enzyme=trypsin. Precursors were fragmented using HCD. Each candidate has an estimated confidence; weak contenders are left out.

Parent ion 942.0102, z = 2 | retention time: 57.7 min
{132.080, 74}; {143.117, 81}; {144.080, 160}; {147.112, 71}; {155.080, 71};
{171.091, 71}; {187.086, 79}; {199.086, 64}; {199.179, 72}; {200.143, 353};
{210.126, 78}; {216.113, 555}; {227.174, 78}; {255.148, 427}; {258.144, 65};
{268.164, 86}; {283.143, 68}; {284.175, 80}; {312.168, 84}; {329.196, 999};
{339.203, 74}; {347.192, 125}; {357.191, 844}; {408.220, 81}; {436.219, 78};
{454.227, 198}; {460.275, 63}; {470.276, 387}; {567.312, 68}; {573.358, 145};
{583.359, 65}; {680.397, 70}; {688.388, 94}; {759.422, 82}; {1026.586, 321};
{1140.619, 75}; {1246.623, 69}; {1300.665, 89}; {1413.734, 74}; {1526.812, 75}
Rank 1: [Carbamidomethyl]-WLLLC[Carbamidomethyl]NPGLADLIAEK
Confidence in the match: fair
Other possibilities: nothing close
What each peak is:
m/z 147.112: y1 +K
m/z 347.192: y3 +AE
m/z 460.275: y4 +I
m/z 573.358: y5 +L
m/z 688.388: y6 +D
m/z 759.422: y7 +A
m/z 1026.586: y10 +PGL
m/z 1140.619: y11 +N
m/z 1300.665: y12 +C[Carbamidomethyl]
m/z 1413.734: y13 +L
m/z 1526.812: y14 +L
m/z 357.191: b2 +[Carbamidomethyl]-WL
m/z 470.276: b3 +L
m/z 583.359: b4 +L
m/z 258.144: y2-18
m/z 216.113: a1
m/z 329.196: a2
m/z 155.080: internal-PG
m/z 199.179: internal-LL-28
m/z 227.174: internal-LL
m/z 268.164: internal-PGL
m/z 339.203: internal-PGLA
m/z 454.227: internal-PGLAD
m/z 567.312: internal-PGLADL